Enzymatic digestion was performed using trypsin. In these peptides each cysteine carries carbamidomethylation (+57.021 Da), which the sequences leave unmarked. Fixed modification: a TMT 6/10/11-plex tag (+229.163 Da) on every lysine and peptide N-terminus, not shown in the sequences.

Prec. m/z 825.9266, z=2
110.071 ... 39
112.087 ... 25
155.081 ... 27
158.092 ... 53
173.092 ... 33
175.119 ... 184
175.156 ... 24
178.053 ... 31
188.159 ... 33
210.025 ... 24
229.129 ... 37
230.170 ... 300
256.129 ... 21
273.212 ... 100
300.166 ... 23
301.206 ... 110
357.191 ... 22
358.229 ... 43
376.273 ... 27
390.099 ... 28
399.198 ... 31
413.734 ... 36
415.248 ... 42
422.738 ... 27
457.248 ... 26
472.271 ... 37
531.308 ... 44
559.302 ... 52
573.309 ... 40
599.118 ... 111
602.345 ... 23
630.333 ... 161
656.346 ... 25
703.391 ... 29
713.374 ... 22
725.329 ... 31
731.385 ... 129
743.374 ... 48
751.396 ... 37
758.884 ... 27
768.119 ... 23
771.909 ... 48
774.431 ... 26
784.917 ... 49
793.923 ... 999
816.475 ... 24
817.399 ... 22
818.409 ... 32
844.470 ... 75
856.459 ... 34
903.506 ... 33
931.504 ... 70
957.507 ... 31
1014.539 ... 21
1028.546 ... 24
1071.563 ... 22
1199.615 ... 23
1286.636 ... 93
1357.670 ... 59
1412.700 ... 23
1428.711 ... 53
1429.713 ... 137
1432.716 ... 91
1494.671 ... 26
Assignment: AGGGSATLSM[Oxidation]GQAAAR - 99%
Modifications: oxidation on M10 | Elemental formula: C63[13C]4H116N21[15N]O24S | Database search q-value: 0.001 | Precursor neutral mass: 1649.839 Da | Order not shown by the fragments: G11-A15
Matched peaks: immonium R-NH3 at 112.087, y1-NH3 at 158.092, y1 at 175.119, y2-NH3 at 229.129, cleaved tag at 230.170, a1 at 273.212, y3-NH3 at 300.166, b1 at 301.206, b2 at 358.229, b3 at 415.248, b4 at 472.271, a5 at 531.308, b5 at 559.302, y6 at 573.309, a6 at 602.345, b6 at 630.333, y7-CH4SO at 656.346, a7 at 703.391, b7-H2O at 713.374, b7 at 731.385, y8-CH4SO at 743.374, precursor-CH4SO 2+ at 793.923, a8 at 816.475, b8 at 844.470, y9-CH4SO at 856.459, a9 at 903.506, b9 at 931.504, y10-CH4SO at 957.507, b10-CH4SO at 1014.539, y11-CH4SO at 1028.546, b11-CH4SO at 1071.563, b12-CH4SO at 1199.615, y15-CH4SO at 1286.636